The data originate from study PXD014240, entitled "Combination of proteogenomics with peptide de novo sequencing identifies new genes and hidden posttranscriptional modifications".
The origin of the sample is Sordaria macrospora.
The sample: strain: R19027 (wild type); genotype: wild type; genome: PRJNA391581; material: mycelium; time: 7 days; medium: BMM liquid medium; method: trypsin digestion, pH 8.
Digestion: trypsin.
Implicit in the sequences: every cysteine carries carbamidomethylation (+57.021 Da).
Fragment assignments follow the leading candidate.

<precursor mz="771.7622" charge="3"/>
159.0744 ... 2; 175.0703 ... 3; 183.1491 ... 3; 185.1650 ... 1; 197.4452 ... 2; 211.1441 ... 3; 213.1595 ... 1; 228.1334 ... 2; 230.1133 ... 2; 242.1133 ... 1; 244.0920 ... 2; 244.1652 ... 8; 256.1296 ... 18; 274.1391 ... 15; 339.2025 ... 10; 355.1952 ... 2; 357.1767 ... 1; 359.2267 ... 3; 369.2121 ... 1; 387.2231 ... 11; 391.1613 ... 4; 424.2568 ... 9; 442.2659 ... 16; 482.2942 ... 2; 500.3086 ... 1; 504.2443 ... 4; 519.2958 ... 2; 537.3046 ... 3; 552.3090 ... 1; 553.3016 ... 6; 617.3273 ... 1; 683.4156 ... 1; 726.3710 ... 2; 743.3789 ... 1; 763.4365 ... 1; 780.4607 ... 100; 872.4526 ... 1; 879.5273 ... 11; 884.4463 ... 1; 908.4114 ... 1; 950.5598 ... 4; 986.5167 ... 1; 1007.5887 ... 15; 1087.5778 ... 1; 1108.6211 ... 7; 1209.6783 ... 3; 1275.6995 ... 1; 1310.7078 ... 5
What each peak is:
m/z 244.1652: y2 +PK
m/z 442.2659: y4 +PT
m/z 683.4156: y6 +LQ
m/z 780.4607: y7 +P
m/z 879.5273: y8 +V
m/z 950.5598: y9 +A
m/z 1007.5887: y10 +G
m/z 1108.6211: y11 +T
m/z 1209.6783: y12 +T
m/z 1310.7078: y13 +T
m/z 175.0703: b2 +SS
m/z 274.1391: b3 +V
m/z 387.2231: b4 +I
m/z 500.3086: b5 +L
m/z 743.3789: b7 +NE
m/z 424.2568: y4-H2O
m/z 552.3090: y5-H2O
m/z 553.3016: y5-NH3
m/z 763.4365: y7-NH3
m/z 256.1296: b3-H2O
m/z 369.2121: b4-H2O
m/z 482.2942: b5-H2O
m/z 726.3710: b7-NH3
m/z 872.4526: b8-H2O
m/z 986.5167: b9-NH3
m/z 1087.5778: b10-NH3
m/z 359.2267: a4
m/z 159.0744: internal TG
m/z 183.1491: internal PL-CO
m/z 185.1650: internal VI-CO
m/z 211.1441: internal PL
m/z 213.1595: internal VI
m/z 228.1334: internal LN
m/z 230.1133: internal TGA
m/z 244.0920: internal NE
m/z 339.2025: internal PLQ
m/z 357.1767: internal LNE
m/z 391.1613: internal NEF
m/z 504.2443: internal LNEF
m/z 537.3046: internal PLQPT
Possible peptides: {"SSVILNEFLTTTGAVPLQPTPK": "secure"}
Elemental formula: C105H173N25O33; Cleavages seen: 15 of 21; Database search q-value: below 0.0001; Organism: Sordaria macrospora; Precursor neutral mass: 2312.265 Da